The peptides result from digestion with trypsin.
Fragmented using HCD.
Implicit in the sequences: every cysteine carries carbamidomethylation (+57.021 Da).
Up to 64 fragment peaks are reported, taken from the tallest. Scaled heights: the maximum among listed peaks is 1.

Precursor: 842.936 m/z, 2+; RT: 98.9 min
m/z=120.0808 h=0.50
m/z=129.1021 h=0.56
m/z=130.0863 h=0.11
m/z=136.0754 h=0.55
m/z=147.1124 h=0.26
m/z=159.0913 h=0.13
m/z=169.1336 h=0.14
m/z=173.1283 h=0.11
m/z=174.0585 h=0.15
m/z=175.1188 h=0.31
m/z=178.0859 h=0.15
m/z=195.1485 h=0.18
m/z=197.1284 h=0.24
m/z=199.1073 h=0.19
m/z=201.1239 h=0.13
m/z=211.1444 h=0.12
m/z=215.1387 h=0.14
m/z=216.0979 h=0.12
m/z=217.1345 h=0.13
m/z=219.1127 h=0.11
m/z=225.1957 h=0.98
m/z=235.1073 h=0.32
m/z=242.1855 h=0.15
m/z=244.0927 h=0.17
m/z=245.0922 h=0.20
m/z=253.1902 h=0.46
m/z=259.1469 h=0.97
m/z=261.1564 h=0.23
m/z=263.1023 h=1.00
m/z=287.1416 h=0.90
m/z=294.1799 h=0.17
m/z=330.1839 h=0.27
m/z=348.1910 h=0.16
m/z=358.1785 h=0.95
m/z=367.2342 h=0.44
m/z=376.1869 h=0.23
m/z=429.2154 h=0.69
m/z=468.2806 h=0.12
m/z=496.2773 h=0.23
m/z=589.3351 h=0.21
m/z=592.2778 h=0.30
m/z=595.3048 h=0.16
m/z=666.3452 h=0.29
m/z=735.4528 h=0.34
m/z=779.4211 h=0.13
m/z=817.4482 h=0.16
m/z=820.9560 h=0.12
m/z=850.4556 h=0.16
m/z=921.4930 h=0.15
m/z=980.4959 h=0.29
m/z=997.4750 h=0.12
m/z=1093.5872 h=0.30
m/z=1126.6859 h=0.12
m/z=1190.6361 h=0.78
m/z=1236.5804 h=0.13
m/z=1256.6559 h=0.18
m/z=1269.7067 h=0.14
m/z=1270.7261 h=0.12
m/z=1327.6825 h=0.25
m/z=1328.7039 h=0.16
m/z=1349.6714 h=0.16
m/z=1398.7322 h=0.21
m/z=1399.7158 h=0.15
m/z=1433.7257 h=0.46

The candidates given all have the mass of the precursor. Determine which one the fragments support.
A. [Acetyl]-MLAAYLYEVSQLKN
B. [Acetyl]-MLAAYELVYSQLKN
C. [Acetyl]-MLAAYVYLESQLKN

[Acetyl]-MLAAYLYEVSQLKN, listed as A.

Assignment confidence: good
Marked peaks: 261.16 = y2; 589.34 = y5; 817.45 = y7; 980.50 = y8; 1093.59 = y9; 1256.66 = y10; 1327.68 = y11; 1398.73 = y12; 174.06 = b1; 287.14 = b2; 358.18 = b3; 429.22 = b4; 592.28 = b5; 997.48 = b8; 259.15 = a2; 330.18 = a3; 348.19 = internal AYL; 136.08 = imm. Y